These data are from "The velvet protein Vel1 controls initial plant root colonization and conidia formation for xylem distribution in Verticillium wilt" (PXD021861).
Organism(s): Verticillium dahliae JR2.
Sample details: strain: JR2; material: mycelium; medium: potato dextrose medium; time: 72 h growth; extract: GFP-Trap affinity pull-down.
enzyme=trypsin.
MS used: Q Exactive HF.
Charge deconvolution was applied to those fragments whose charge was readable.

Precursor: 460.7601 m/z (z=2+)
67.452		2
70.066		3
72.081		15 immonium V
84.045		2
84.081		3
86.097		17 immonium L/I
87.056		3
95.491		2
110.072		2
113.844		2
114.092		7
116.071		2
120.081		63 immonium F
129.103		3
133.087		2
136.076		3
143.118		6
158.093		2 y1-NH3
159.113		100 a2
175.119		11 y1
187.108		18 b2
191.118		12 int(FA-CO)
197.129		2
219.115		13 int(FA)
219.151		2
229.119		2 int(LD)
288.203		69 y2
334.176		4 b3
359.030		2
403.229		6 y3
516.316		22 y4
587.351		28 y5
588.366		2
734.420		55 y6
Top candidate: SVFALDLR
Match confidence: 90%
Could also be: -
Monoisotopic mass: 919.5127 Da
Bonds covered: 6 of 7
Neutral mass: 919.506 Da
Stretches of unproven order: S1-V2